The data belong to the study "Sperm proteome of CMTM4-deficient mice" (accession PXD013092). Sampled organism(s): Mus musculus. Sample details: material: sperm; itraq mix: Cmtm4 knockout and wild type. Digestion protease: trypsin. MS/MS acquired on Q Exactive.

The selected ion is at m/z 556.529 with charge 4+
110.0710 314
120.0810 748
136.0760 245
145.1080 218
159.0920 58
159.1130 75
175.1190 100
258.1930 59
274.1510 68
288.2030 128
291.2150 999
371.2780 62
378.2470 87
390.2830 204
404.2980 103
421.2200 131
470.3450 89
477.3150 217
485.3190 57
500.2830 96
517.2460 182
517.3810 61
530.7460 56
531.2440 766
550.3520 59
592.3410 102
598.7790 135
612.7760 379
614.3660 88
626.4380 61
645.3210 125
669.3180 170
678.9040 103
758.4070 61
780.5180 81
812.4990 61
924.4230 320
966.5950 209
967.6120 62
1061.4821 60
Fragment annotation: 291.2150 y1 | 390.2830 y2 | 477.3150 y3 | 592.3410 y4 | 500.2830 y7^2 | 274.1510 b1 | 421.2200 b2 | 924.4230 b7 | 1061.4821 b8 | 531.2440 b8^2 | 612.7760 b9^2 | 669.3180 b10^2 | 110.0710 immonium H | 120.0810 immonium F | 136.0760 immonium Y | 145.1080 cleaved tag
Putative IDs:
1) (itraq4)-EFPYGGEHYIFFDSVK(itraq4) | 0.99
PTMs: an iTRAQ 4-plex tag on the N-terminus and an iTRAQ 4-plex tag on K16 | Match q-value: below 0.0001